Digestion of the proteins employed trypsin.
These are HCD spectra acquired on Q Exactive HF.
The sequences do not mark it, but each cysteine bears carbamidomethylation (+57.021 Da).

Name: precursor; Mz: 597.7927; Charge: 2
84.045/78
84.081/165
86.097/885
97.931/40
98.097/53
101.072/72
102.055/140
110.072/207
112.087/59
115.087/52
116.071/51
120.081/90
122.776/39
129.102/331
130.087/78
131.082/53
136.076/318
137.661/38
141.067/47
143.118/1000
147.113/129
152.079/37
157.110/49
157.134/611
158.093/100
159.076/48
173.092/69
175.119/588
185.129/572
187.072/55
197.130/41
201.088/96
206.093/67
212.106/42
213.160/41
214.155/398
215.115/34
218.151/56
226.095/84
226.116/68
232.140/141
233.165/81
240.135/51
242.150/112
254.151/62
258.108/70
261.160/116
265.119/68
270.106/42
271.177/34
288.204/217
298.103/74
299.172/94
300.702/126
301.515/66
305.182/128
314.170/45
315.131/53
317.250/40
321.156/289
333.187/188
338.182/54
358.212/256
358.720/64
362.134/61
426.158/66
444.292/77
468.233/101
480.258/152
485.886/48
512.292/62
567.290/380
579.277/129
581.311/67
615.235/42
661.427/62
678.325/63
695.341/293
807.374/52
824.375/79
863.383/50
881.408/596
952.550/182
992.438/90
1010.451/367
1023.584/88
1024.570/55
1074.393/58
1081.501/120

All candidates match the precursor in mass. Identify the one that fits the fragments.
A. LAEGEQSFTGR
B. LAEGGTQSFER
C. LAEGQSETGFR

Pick A, LAEGEQSFTGR.

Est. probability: 99%
Peak assignments:
* 84.05 = E-H2O immonium
* 86.10 = L/I immonium
* 101.07 = Q immonium
* 102.06 = E immonium
* 112.09 = R-NH3 immonium
* 120.08 = F immonium
* 131.08 = TG-CO internal
* 157.13 = a_2
* 158.09 = y_1-NH3
* 159.08 = TG internal
* 173.09 = AE-CO internal
* 175.12 = y_1
* 185.13 = b_2
* 187.07 = EG internal
* 201.09 = AE internal
* 215.12 = y_2-NH3
* 232.14 = y_2
* 258.11 = EQ internal
* 314.17 = b_3
* 315.13 = GEQ internal
* 333.19 = y_3
* 480.26 = y_4
* 567.29 = y_5
* 678.33 = y_6-NH3
* 695.34 = y_6
* 807.37 = y_7-NH3
* 824.38 = y_7
* 863.38 = y_8-H2O
* 881.41 = y_8
* 992.44 = y_9-H2O
* 1010.45 = y_9
* 1081.50 = y_10